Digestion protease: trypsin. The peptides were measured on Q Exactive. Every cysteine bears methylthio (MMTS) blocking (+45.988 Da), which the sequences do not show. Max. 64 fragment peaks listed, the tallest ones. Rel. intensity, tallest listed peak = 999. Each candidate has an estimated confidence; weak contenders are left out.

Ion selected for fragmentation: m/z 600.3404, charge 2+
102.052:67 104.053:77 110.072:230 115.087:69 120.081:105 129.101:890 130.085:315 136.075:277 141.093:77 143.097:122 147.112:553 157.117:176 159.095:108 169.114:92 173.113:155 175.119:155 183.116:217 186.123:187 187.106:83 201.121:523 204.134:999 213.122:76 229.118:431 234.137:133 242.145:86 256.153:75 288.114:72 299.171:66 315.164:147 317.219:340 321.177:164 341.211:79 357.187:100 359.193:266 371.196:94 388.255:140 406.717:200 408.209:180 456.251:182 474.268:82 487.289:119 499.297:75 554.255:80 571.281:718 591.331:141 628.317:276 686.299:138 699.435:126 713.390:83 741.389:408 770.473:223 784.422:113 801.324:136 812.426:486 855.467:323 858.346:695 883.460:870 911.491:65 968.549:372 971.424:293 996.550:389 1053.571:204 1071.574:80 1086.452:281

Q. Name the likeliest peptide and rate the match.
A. KNAEQAVAQLK
Confidence: confident, 98%

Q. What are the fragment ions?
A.
129.10 y1-H2O
130.09 y1-NH3
147.11 y1
299.17 internal QAV
371.20 b7^2
388.26 y3
406.72 b8^2
554.26 b5-NH3
571.28 b5
591.33 p-H2O^2
713.39 a7
741.39 b7
812.43 b8
1053.57 b10
1071.57 y10
Likely interfering peptide: LDLGDDYSSSK/2 at m/z 600.27, with b2 229.12, y3 321.18, y4 408.21, y6 686.30, y7 801.32, y8 858.35, y9 971.42, y10 1086.45